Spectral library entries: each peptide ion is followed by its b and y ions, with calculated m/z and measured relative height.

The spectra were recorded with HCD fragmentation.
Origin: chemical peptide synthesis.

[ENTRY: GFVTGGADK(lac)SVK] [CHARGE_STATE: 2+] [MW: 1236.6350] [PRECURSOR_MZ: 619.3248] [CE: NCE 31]
|质荷比|相对强度|归属|
|-----|-----|-----|
|147.113|2751|y1|
|205.097|10000|b2|
|246.181|266|y2|
|304.166|2084|b3|
|333.213|865|y3|
|405.213|861|b4|
|417.222|218|y8 2+|
|467.746|69|y9 2+|
|533.329|576|y4|
|546.272|14|b11 2+|
|590.814|216|y11 2+|
|648.356|435|y5|
|719.393|355|y6|
|776.415|1181|y7|
|833.436|3164|y8|
|934.484|3101|y9|
|992.468|75|b10|
|1033.552|474|y10|
|1091.537|80|b11|

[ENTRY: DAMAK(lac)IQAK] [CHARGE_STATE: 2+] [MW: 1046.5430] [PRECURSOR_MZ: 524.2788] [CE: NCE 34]
|质荷比|相对强度|归属|
|-----|-----|-----|
|147.113|1155|y1|
|187.071|3345|b2|
|218.150|1570|y2|
|318.112|1766|b3|
|330.208|382|y5 2+|
|346.208|2183|y3|
|365.727|477|y6 2+|
|389.149|522|b4|
|431.247|869|y7 2+|
|459.293|3770|y4|
|589.265|305|b5|
|659.409|4868|y5|
|730.446|10000|y6|
|861.486|3315|y7|

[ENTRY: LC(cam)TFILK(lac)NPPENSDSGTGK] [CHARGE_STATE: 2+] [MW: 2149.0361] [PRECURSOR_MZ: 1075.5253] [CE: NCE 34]
|质荷比|相对强度|归属|
|-----|-----|-----|
|147.113|671|y1|
|204.134|630|y2|
|305.182|537|y3|
|362.203|1187|y4|
|375.170|127|b3|
|449.235|1242|y5|
|564.262|318|y6|
|651.294|818|y7|
|765.337|833|y8|
|851.411|868|b14 2+|
|894.380|396|y9|
|991.433|2203|y10|
|1088.485|10000|y11|
|1202.528|1422|y12|
|1402.645|526|y13|
|1515.729|253|y14|
|1628.813|276|y15|
|1701.815|672|b14|

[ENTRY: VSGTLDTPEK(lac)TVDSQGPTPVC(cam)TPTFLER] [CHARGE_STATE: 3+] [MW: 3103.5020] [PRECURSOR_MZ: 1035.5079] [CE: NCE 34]
|质荷比|相对强度|归属|
|-----|-----|-----|
|175.119|7451|y1|
|187.108|869|b2|
|244.129|1477|b3|
|304.162|2267|y2|
|345.177|723|b4|
|417.246|1954|y3|
|458.261|1094|b5|
|564.314|1182|y4|
|674.336|1731|b7|
|762.414|10000|y6|
|863.462|5068|y7|
|900.431|984|b9|
|1002.988|950|y18 2+|
|1100.547|1250|b10|
|1201.595|1035|b11|
|1474.736|6001|y13|
|1503.224|5688|y27 2+|

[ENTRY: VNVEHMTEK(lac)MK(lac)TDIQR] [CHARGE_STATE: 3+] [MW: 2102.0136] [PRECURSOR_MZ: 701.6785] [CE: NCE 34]
|质荷比|相对强度|归属|
|-----|-----|-----|
|175.119|4458|y1|
|214.119|1692|b2|
|303.178|1152|y2|
|313.187|356|b3|
|416.262|4058|y3|
|416.730|657|y6 2+|
|442.230|322|b4|
|531.289|3352|y4|
|570.771|496|b9 2+|
|579.289|1200|b5|
|632.336|10000|y5|
|710.329|1967|b6|
|811.377|862|b7|
|831.403|616|y12 2+|
|832.452|7144|y6|
|940.419|2642|b8|
|945.458|619|y14 2+|
|963.493|5332|y7|
|1002.480|540|y15 2+|
|1140.535|3552|b9|
|1163.609|743|y8|
|1271.576|1641|b10|
|1292.651|379|y9|
|1393.699|1007|y10|
|1524.740|623|y11|

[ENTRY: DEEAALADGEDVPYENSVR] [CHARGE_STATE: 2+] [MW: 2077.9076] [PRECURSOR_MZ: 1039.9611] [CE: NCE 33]
|质荷比|相对强度|归属|
|-----|-----|-----|
|175.119|925|y1|
|245.077|2571|b2|
|274.187|253|y2|
|361.219|483|y3|
|374.119|2659|b3|
|445.157|2810|b4|
|475.262|1362|y4|
|516.194|2705|b5|
|604.305|459|y5|
|629.278|880|b6|
|700.315|433|b7|
|767.368|460|y6|
|864.421|10000|y7|
|963.489|3665|y8|
|1078.516|1993|y9|
|1207.559|691|y10|
|1264.580|4507|y11|
|1379.607|3967|y12|
|1450.645|5137|y13|
|1563.729|2218|y14|
|1634.766|862|y15|

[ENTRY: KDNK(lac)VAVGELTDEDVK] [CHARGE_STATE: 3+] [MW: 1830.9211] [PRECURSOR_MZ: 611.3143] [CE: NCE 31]
|质荷比|相对强度|归属|
|-----|-----|-----|
|147.113|2094|y1|
|244.129|436|b2|
|246.181|3936|y2|
|279.648|1162|b4 2+|
|303.142|46|y5 2+|
|329.182|1521|b5 2+|
|353.666|605|y6 2+|
|358.172|639|b3|
|361.208|1117|y3|
|364.701|1218|b6 2+|
|410.208|880|y7 2+|
|414.235|1309|b7 2+|
|442.745|454|b8 2+|
|490.251|2063|y4|
|503.240|129|y9 2+|
|552.775|72|y10 2+|
|558.288|3083|b4|
|605.278|3550|y5|
|614.333|343|b11 2+|
|657.357|4873|b5|
|706.325|8286|y6|
|728.394|10000|b6|
|736.367|59|b13 2+|
|793.881|199|b14 2+|
|819.409|3926|y7|
|827.462|2250|b7|
|843.415|717|b15 2+|
|884.484|1405|b8|
|948.452|2231|y8|
|1005.474|6118|y9|
|1013.526|3623|b9|
|1104.542|670|y10|
|1126.610|41|b10|
|1175.579|110|y11|
|1227.658|52|b11|

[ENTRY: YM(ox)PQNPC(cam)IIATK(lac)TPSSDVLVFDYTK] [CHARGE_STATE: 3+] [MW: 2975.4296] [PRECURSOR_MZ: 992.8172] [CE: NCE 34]
|质荷比|相对强度|归属|
|-----|-----|-----|
|147.113|1398|y1|
|248.160|1199|y2|
|311.106|3052|b2|
|411.224|2017|y3|
|526.251|2091|y4|
|536.217|633|b4|
|650.260|2020|b5|
|673.319|5264|y5|
|685.846|1260|y12 2+|
|736.369|313|y13 2+|
|772.388|3391|y6|
|885.472|2986|y7|
|984.540|1466|y8|
|1099.567|1019|y9|
|1186.599|1791|y10|
|1273.631|2002|y11|
|1285.146|235|y22 2+|
|1370.684|10000|y12|
|1471.731|3159|y13|
|1671.848|429|y14|
|1772.895|696|y15|
|1790.845|415|b15|
|1843.932|343|y16|

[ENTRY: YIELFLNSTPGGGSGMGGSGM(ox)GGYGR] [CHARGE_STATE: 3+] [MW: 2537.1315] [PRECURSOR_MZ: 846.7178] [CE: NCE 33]
|质荷比|相对强度|归属|
|-----|-----|-----|
|175.119|2391|y1|
|232.140|3062|y2|
|277.155|6226|b2|
|395.204|1384|y3|
|406.197|7285|b3|
|452.225|2198|y4|
|509.247|6670|y5|
|519.281|2742|b4|
|666.350|2871|b5|
|713.304|2595|y7|
|729.298|10000|y17 2+|
|779.434|1938|b6|
|779.822|762|y18 2+|
|800.336|1437|y8|
|857.357|2527|y9|
|893.477|734|b7|
|914.378|7949|y10|
|1045.419|1099|y11|
|1102.440|2262|y12|
|1189.472|760|y13|
|1303.515|1037|y15|
|1360.537|1838|y16|
|1457.590|3230|y17|

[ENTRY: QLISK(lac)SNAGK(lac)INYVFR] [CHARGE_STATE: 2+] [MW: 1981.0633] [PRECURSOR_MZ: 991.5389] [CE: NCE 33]
|质荷比|相对强度|归属|
|-----|-----|-----|
|175.119|2688|y1|
|242.150|6602|b2|
|322.187|2352|y2|
|355.234|3396|b3|
|421.256|1974|y3|
|442.266|442|b4|
|486.261|699|b9 2+|
|584.319|1442|y4|
|698.362|4072|y5|
|811.446|3093|y6|
|914.494|292|b8|
|1011.562|1598|y7|
|1068.584|6528|y8|
|1139.621|3926|y9|
|1253.664|4500|y10|
|1340.696|10000|y11|
|1540.812|2318|y12|
|1627.844|6553|y13|
|1740.928|1967|y14|